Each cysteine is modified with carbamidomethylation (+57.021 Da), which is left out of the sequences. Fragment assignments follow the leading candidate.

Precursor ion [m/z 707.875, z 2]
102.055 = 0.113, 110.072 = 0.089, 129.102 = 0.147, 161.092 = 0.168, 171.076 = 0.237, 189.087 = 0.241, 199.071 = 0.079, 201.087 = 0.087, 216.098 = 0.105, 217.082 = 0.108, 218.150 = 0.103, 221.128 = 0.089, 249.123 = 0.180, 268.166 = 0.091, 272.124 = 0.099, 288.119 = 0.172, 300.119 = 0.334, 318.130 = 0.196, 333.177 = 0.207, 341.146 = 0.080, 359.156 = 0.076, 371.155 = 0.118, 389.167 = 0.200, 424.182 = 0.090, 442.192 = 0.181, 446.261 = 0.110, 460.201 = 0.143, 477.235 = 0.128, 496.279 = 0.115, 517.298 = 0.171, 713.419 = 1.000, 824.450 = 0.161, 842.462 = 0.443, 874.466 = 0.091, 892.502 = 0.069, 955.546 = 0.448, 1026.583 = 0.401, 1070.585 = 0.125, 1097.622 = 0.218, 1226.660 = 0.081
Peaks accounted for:
y2	218.150
y3	333.177
y4	446.261
y5	517.298
y7	713.419
y8	842.462
y9	955.546
y10	1026.583
y11	1097.622
y12	1226.660
b2	189.087
b3	318.130
b4	389.167
b5	460.201
y1-H2O	129.102
y8-H2O	824.450
b2-H2O	171.076
b3-H2O	300.119
b4-H2O	371.155
b5-H2O	442.192
a2	161.092
internal SE-H2O	199.071
internal EA	201.087
internal SE	217.082
internal PVA	268.166
internal EAA	272.124
internal SEA	288.119
internal SEAA	359.156
internal PVAID	496.279
imm. E	102.055
Peptide call: TSEAALEPVAIDAK
Posterior probability: 99%
Mods: none
Chemical formula: C61H103N15O23
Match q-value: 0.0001
Precursor neutral mass: 1413.735 Da
Residues the ladder does not order: T1-S2, P8-V9, A13-K14

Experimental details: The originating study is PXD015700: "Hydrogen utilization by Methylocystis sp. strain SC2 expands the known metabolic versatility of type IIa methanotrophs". This sample is of Methylocystis hydrogenophila origin. Experimental condition: strain: SC2; material: cells. Digestion enzyme: trypsin. MS instrument: Q Exactive.